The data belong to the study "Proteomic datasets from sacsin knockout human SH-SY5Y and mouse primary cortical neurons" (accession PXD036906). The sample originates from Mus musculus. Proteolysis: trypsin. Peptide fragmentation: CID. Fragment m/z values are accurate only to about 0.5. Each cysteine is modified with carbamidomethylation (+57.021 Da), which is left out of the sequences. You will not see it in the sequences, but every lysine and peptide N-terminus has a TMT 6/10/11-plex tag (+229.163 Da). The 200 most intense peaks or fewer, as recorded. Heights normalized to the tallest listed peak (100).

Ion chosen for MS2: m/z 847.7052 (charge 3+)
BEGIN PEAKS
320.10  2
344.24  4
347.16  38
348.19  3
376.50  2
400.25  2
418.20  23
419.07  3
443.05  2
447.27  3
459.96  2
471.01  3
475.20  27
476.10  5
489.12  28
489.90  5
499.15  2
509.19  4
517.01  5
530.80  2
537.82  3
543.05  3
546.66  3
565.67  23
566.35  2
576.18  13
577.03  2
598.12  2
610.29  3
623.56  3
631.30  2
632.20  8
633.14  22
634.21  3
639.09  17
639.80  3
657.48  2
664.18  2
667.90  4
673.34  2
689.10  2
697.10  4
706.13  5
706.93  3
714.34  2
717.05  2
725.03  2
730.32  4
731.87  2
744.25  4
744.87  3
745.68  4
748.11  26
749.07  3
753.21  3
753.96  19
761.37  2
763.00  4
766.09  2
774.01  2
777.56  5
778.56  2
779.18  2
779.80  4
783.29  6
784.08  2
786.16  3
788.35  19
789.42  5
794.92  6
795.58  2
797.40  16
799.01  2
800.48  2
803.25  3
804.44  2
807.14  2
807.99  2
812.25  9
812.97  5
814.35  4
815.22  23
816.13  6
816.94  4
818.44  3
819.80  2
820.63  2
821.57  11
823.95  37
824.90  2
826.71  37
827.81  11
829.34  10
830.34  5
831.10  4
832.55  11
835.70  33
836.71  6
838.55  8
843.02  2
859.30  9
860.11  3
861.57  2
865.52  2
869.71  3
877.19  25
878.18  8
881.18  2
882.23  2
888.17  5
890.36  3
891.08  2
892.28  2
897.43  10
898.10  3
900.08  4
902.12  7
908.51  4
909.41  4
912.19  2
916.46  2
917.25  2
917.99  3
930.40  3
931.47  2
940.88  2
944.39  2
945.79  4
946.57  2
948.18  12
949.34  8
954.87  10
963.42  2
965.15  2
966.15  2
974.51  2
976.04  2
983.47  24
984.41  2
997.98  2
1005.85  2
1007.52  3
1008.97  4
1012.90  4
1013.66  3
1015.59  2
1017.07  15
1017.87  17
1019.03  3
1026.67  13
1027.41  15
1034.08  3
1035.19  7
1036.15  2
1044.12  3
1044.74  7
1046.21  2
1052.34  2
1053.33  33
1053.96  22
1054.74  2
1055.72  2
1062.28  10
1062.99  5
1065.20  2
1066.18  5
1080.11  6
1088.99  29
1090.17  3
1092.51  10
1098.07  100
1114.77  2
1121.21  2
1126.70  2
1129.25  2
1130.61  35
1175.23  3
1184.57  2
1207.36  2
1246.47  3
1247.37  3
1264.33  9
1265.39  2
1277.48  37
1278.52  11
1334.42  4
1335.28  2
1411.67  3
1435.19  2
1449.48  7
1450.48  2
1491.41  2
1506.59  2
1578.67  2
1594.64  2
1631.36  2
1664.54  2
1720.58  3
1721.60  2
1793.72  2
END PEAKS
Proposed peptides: {"NMPGDSADLFGDGSAEDGSAAN(deam)GR": "probable, 90%"}
Mods: deamidation on N22
Chemical formula: C99[13C]4H158N29[15N]O43S
Theoretical neutral mass: 2540.0924 Da
Precursor error: +0.5 ppm
Bonds covered: 15 of 23
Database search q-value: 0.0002
From protein: Caytaxin (Atcay, Q8BHE3)
Organism: Mus musculus
Residues the ladder does not order: P3-D5, S6-L9, G13-S14, N22-R24
Identified fragments:
  344.24 b(1)
  347.16 y(3)
  418.20 y(4)
  419.07 y(4) M+1
  447.27 a(2)
  475.20 b(2)
  476.10 b(2) M+1
  489.12 y(5)
  546.66 y(12)(2+)
  565.67 b(9)(2+)
  576.18 y(6)
  577.03 y(6) M+1
  633.14 y(7)
  634.21 y(7) M+1
  744.25 b(5)
  748.11 y(8)
  749.07 y(8) M+1
  753.96 b(13)(2+) or y(16)-18(2+)
  788.35 b(14)-18(2+)
  797.40 b(14)(2+)
  823.95 b(15)-18(2+)
  859.30 y(9)-18
  860.11 y(9)-18 M+1
  877.19 y(9)
  878.18 y(9) M+1
  897.43 b(16)(2+)
  948.18 y(10)
  949.34 y(10) M+1
  954.87 b(17)(2+)
  983.47 b(18)(2+)
  1017.87 b(19)-18(2+)
  1027.41 b(19)(2+)
  1053.33 b(20)-18(2+)
  1062.28 b(20)(2+)
  1088.99 b(21)-18(2+)
  1092.51 y(12)
  1098.07 b(21)(2+)
  1130.61 b(9)
  1207.36 y(13)
  1264.33 y(14)
  1265.39 y(14) M+1
  1277.48 b(10)
  1278.52 b(10) M+1
  1334.42 b(11)
  1335.28 b(11) M+1
  1449.48 b(12)
  1450.48 b(12) M+1